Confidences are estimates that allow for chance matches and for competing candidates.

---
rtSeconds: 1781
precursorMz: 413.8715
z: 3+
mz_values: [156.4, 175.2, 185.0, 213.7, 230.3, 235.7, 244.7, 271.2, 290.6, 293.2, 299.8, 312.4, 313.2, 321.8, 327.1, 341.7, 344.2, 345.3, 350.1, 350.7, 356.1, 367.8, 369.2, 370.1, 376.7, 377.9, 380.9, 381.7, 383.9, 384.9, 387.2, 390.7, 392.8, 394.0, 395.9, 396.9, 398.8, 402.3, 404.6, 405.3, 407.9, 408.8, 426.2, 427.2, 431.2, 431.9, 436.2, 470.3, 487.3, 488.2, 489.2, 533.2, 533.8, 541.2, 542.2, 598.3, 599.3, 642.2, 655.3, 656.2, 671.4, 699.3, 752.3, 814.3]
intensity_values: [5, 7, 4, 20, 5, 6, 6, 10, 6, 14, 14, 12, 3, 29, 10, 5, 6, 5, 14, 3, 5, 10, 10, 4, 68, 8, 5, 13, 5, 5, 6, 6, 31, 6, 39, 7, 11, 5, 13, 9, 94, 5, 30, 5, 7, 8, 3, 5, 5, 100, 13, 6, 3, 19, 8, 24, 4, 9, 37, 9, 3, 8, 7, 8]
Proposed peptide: (+229.16)-NSGPGGDGGHR
Reliability: firm
Mods: a TMT 6/10/11-plex tag on the N-terminus
Formula: C46[13C]4H79N18[15N]O18
Share of listed intensity explained: 56%
Bond coverage: 9 of 10
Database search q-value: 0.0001
Protein match: AFG3 (ATPase family gene 3)-like 1 (Afg3l1, A0A8I6GMC1)
Position in protein: 122-132
Taxon: Rattus norvegicus
Observed mass: 1238.593 Da
Order not fixed by the main ion series: G9-H10
Annotation: 175.2 [y1]; 369.2 [y3]; 426.2 [y4]; 541.2 [y5]; 271.2 [y5++]; 598.3 [y6]; 655.3 [y7]; 752.3 [y8]; 376.7 [y8++]; 405.3 [y9++]; 344.2 [b1]; 431.2 [b2]; 488.2 [b3]; 642.2 [b5]; 321.8 [b5++]; 699.3 [b6]; 350.1 [b6++]; 814.3 [b7]; 436.2 [b8++]; 533.2 [b10++]; 367.8 [y8-H2O++]; 470.3 [b3-H2O]; 398.8 [b7-H2O++]; 299.8 [y6++ or y10+++]; 489.2 [b3 isotope]; 542.2 [y5 isotope]; 599.3 [y6 isotope]; 656.2 [y7 isotope]

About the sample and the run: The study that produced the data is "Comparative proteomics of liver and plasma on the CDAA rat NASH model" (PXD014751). The sample originates from Rattus norvegicus. Sample conditions: strain: Han Wistar (RjHan:WI); time: 12 weeks on diet; diet: CDAA and CSAA animals mixed in one TMT plex. Proteins were proteolysed with trypsin. For these measurements the instrument was Orbitrap Fusion Lumos and fragmentation was done by CID. Fragment masses are of low resolution, good to about 0.5 m/z.